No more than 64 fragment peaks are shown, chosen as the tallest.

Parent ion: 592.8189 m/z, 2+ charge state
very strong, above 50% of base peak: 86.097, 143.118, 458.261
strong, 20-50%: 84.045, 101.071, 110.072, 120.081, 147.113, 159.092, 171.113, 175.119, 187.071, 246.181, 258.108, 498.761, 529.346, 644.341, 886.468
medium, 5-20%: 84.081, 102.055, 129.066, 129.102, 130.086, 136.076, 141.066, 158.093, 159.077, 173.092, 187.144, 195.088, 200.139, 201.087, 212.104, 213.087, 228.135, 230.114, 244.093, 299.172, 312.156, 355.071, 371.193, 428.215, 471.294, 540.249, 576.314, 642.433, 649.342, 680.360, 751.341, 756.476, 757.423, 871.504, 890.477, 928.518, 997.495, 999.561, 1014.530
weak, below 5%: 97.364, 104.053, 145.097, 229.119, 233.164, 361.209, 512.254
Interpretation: AVQELWPDVK (leaning, 80%) or AVQEIWPDVK (doubtful, 20%)
Leucine and isoleucine cannot be told apart here.
Assignments, assuming the first: E-H2O immonium at 84.045 | K-NH3 immonium at 84.081 | L/I immonium at 86.097 | Q immonium at 101.071 | E immonium at 102.055 | y1-H2O at 129.102 | y1-NH3 at 130.086 | a2 at 143.118 | y1 at 147.113 | W immonium at 159.092 | b2 at 171.113 | int(VQ-CO) at 200.139 | int(PD) at 213.087 | int(VQ) at 228.135 | y2 at 246.181 | b3 at 299.172 | int(PDV) at 312.156 | y3 at 361.209 | int(QEL) at 371.193 | b4 at 428.215 | y4 at 458.261 | y8-H2O++ at 498.761 | int(LWPD) at 512.254 | y5 at 644.341 | y6 at 757.423 | y7 at 886.468 | y8-NH3 at 997.495 | y8 at 1014.530
Further peaks fit a co-eluting peptide: GEAGDNIGALLR, charge 2, m/z 593.31; its peaks: y1 at 175.119 | b2 at 187.071 | b3 at 258.108 | y5 at 529.346 | y6 at 642.433 | y7 at 756.476 | y8 at 871.504 | y9 at 928.518 | y10 at 999.561

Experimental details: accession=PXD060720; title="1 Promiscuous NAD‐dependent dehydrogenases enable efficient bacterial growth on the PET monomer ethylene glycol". The origin of the sample is Paracoccus denitrificans SD1. The sample: material: cells. Protein digestion was performed with trypsin. The instrument in this experiment was Orbitrap Exploris 480; ions were fragmented by HCD.